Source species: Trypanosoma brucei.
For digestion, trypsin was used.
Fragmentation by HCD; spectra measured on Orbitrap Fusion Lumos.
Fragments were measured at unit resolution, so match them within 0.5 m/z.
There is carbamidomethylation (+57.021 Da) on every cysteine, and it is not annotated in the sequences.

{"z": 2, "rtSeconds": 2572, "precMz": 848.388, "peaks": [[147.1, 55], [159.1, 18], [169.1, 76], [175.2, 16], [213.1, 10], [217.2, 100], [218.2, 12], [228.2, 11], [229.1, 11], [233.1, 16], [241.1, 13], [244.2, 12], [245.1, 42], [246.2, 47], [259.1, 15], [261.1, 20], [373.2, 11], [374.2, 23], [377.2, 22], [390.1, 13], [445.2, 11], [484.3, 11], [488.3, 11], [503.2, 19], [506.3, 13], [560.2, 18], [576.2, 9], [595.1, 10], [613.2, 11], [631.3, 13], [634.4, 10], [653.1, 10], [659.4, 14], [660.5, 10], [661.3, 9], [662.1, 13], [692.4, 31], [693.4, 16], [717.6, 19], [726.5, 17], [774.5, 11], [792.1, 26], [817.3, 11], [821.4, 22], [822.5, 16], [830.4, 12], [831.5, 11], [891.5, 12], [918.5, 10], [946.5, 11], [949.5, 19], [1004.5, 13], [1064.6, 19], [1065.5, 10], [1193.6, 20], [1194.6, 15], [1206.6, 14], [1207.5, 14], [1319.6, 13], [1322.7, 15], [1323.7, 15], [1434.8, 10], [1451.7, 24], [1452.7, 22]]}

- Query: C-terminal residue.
  Lysine, written K.

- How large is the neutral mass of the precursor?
  1694.761 Da, from (m/z − 1.00728) × 2.

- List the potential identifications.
  IMEEEDKEWEMVK [secure]

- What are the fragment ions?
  {"217.2": "a2", "147.1": "y1", "246.2": "y2", "245.1": "b2", "692.4": "y5", "792.1": "y12++", "1451.7": "y11", "374.2": "b3", "821.4": "y6", "377.2": "y3", "1452.7": "y11 iso1", "1193.6": "y9", "503.2": "b4", "1064.6": "y8", "949.5": "y7", "159.1": "imm(W)", "726.5": "y11++", "693.4": "y5 iso1", "1322.7": "y10", "1323.7": "y10 iso1", "1194.6": "y9 iso1", "1004.5": "b8", "506.3": "y4", "1319.6": "b10", "228.2": "y2-H2O", "488.3": "y4-H2O", "1065.5": "y8 iso1"}

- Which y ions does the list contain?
  y1, y2, y3, y4, y5, y6, y7, y8, y9, y10, y11 and y12.